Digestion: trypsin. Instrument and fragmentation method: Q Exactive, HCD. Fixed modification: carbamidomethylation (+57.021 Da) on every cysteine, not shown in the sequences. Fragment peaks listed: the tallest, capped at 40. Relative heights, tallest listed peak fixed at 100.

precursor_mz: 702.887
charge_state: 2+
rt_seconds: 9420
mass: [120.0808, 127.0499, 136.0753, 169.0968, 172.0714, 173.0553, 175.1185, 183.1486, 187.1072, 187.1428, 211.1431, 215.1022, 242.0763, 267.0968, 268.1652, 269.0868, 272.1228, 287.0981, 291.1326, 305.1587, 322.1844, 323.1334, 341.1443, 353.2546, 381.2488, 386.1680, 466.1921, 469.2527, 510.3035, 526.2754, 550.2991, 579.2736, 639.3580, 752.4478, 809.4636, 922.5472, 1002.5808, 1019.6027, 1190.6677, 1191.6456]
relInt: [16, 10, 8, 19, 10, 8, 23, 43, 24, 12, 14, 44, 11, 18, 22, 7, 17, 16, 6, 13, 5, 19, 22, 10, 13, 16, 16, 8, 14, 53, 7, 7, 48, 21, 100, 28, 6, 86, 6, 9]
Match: VDGNPLGLIGFFR
Match probability: 99%
PTMs: none
Calculated mass: 1403.7561 Da
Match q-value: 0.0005
Precursor neutral mass: 1403.759 Da
Fragment ions: y1+ 175.1185 | y2+ 322.1844 | y3+ 469.2527 | y4+ 526.2754 | y5+ 639.3580 | y6+ 752.4478 | y7+ 809.4636 | y8+ 922.5472 | y9+ 1019.6027 | y9++ 510.3035 | y11+ 1190.6677 | b2+ 215.1022 | b3+ 272.1228 | b4+ 386.1680 | y2-NH3+ 305.1587 | y9-NH3+ 1002.5808 | b5-NH3+ 466.1921 | b6-NH3+ 579.2736 | a2+ 187.1072 | internal GN 172.0714 | internal DG 173.0553 | internal PL-CO 183.1486 | internal PL 211.1431 | internal PLG 268.1652 | internal DGN 287.0981 | internal PLGL 381.2488 | immonium F 120.0808